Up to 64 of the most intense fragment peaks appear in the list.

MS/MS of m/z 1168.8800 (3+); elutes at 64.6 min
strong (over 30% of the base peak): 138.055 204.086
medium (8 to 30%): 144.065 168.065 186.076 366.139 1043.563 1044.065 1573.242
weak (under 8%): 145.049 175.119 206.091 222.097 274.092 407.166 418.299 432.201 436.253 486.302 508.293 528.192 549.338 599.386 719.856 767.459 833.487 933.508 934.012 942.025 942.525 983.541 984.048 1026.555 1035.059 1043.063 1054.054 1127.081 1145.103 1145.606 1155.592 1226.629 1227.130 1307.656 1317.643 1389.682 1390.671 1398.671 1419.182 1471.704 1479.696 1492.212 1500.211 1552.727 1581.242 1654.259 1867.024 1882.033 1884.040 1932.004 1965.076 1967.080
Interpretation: (tmtpro)-MIEN(HexNAc4Hex5)GSLSFLPTLR - fairly confident
PTMs: a TMTpro tag on the N-terminus and an N-glycan of composition HexNAc4Hex5 on N4; Molecular formula: C140[13C]7H243N23[15N]2O69S; Calculated mass: 3503.6171 Da; Organism: Homo sapiens
Peak annotations:
175.119: y1
486.302: y4
599.386: y5
833.487: y7
436.253: b1
549.338: b2
138.055: HexNAc fragment
144.065: HexNAc fragment
168.065: HexNAc-2H2O
186.076: HexNAc-H2O
204.086: HexNAc
366.139: HexHexNAc
528.192: Hex2HexNAc
1043.063: Y1^2+
1882.033: Y0

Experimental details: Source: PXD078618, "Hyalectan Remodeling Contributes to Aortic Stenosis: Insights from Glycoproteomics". organism=Homo sapiens. Conditions of this sample: material: aortic valve leaflet; extract: guanidine HCl extract, glycopeptide enriched (HILIC-Z); multiplexed groups: control valve, noncalcified and calcified regions of diseased valve, pooled reference. The peptides result from digestion with trypsin. The peptide ions were fragmented by HCD; the mass spectrometer was Orbitrap Ascend.